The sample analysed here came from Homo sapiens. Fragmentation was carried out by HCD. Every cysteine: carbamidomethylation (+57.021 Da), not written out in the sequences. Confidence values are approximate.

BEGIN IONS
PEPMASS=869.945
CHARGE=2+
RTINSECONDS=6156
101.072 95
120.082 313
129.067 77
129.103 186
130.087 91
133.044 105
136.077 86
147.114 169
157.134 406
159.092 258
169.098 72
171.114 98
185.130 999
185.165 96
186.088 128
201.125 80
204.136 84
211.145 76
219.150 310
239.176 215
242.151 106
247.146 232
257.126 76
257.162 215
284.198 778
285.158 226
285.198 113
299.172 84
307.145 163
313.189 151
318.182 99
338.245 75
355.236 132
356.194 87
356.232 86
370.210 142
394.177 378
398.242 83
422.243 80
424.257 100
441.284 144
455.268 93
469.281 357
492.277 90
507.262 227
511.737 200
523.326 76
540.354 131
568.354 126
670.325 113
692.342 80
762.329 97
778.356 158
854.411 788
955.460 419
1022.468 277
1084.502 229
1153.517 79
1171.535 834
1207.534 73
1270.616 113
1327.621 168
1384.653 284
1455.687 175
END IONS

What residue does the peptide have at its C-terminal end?
Lysine, symbol K.

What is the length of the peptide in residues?
Residue count: 17.

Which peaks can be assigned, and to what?
101.072 = int(AG-CO) | 129.067 = int(AG) | 129.103 = y1-H2O | 130.087 = y1-NH3 | 133.044 = C(cam) immonium | 136.077 = Y immonium | 147.114 = y1 | 157.134 = a2 | 171.114 = int(VA) | 185.130 = b2 | 186.088 = int(AGG) | 201.125 = int(LS) | 284.198 = b3 | 285.158 = int(VAGG) | 307.145 = y2 | 355.236 = b4 | 394.177 = y3 | 441.284 = a6 | 469.281 = b6 | 507.262 = y4 | 540.354 = a7 | 568.354 = b7 | 670.325 = y5 | 854.411 = y7 | 955.460 = y8 | 1084.502 = y9 | 1153.517 = y10-H2O | 1171.535 = y10 | 1270.616 = y11 | 1327.621 = y12 | 1384.653 = y13 | 1455.687 = y14

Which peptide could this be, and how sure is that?
1. ALVAGGVSQ[Deamidated]TPSYLSCK (99%)

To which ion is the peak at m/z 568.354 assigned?
m/z 568.354 is due to b7, that is, the first 7 residues (ALVAGGV), charge 1+.

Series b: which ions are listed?
b2, b3, b4, b6 and b7.

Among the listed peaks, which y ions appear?
y1, y2, y3, y4, y5, y7, y8, y9, y10, y11, y12, y13 and y14.

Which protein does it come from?
Betaine--homocysteine S-methyltransferase 1 (BHMT, Q93088), residues 116 to 132.